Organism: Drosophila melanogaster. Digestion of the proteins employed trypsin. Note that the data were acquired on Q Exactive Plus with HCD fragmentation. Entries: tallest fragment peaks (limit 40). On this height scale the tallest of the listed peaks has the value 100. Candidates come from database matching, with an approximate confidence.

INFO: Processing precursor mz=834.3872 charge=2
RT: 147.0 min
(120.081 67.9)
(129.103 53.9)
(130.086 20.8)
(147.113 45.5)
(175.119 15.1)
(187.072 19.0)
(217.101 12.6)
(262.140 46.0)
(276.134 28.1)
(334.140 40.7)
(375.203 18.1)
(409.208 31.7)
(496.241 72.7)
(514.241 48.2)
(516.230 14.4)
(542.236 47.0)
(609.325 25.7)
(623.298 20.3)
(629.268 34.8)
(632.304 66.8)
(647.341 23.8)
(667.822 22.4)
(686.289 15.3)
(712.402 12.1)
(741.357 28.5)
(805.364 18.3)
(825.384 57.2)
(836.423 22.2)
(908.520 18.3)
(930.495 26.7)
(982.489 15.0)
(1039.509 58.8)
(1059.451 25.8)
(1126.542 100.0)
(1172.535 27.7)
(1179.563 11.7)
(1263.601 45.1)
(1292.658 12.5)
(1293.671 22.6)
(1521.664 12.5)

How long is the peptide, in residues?
15 residues in total.

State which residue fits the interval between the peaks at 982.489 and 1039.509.
A gap of 57.020 fits glycine (G), residue mass 57.021.

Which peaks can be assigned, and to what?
[(147.113, "y1 +K"), (262.140, "y2 +D"), (409.208, "y3 +F"), (496.241, "y4 +S"), (609.325, "y5 +I"), (982.489, "y8 +FPE"), (1039.509, "y9 +G"), (1126.542, "y10 +S"), (1263.601, "y11 +H"), (632.304, "y11 2+"), (667.822, "y12 2+ +A"), (741.357, "y13 2+ +F"), (187.072, "b2 +GE"), (334.140, "b3 +F"), (542.236, "b5 +AH"), (629.268, "b6 +S"), (686.289, "b7 +G"), (1059.451, "b10 +FPE"), (1172.535, "b11 +I"), (1521.664, "b14 +SFD"), (129.103, "y1-H2O"), (130.086, "y1-NH3"), (623.298, "y11-H2O 2+"), (514.241, "a5"), (825.384, "precursor-H2O 2+"), (120.081, "Imm-F")]

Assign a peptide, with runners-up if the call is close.
GEFAHSGFPEISFDK - 98%

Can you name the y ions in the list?
y1, y2, y3, y4, y5, y8, y9, y10, y11, y12 and y13.